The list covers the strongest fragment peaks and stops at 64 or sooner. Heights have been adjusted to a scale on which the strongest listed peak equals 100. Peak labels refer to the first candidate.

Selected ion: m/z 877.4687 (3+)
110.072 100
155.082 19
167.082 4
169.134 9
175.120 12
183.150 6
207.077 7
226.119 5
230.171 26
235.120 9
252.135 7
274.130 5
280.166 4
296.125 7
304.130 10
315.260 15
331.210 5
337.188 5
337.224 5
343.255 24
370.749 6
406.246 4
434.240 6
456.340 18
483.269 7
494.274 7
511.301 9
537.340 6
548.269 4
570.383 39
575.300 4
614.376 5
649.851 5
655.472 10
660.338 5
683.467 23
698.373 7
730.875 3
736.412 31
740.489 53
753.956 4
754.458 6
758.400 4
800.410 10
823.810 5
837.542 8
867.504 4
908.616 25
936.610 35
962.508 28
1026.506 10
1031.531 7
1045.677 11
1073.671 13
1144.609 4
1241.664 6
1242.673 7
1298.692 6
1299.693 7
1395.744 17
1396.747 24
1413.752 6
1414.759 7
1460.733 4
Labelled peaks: 175.120 -> y1+ +R | 331.210 -> y3+ +GV | 575.300 -> y5+ +PM[Oxidation] | 800.410 -> y7+ +PQ | 1026.506 -> y9+ +PE | 343.255 -> b1+ +[TMT6plex]-I | 456.340 -> b2+ +I | 570.383 -> b3+ +N | 683.467 -> b4+ +L | 740.489 -> b5+ +G | 837.542 -> b6+ +P | 936.610 -> b7+ +V | 1073.671 -> b8+ +H | 537.340 -> b8++ | 614.376 -> b10++ +PG | 511.301 -> y5-CH4SO+ | 736.412 -> y7-CH4SO+ | 962.508 -> y9-CH4SO+ | 548.269 -> y10-H3PO4++ | 753.956 -> b13-H3PO4++ | 315.260 -> a1+ | 655.472 -> a4+ | 908.616 -> a7+ | 1045.677 -> a8+ | 155.082 -> GP internal | 226.119 -> PQ internal | 235.120 -> HP internal | 252.135 -> PGP internal | 110.072 -> imm H | 230.171 -> intact tag | 754.458 -> b13-H3PO4++ M+1
Hits:
  [TMT6plex]-IINLGPVHPGPLS[Phospho]PEPQPM[Oxidation]GVR: 0.99
Theoretical neutral mass: 2629.3654 Da
Share of listed intensity explained: 72%
Cleavages seen: 14 of 21
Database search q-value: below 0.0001
Source protein: Type 1 phosphatidylinositol 4,5-bisphosphate 4-phosphatase (Pip4p1, Q3TWL2)
Residues: 157-178
Taxon: Mus musculus
Neutral mass: 2629.384 Da
Order taken from the database: P9-G10, P11-S13, P14-E15, P16-Q17, P18-M19, G20-V21

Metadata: The sample derives from Mus musculus. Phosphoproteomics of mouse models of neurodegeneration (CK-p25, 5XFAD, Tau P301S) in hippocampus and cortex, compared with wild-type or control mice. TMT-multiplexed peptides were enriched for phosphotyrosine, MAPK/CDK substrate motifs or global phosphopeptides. Conditions of this sample: method: TMT labelled, phosphopeptide enrichment, LC-MS/MS. The sample was digested using trypsin. Fragmentation type: HCD.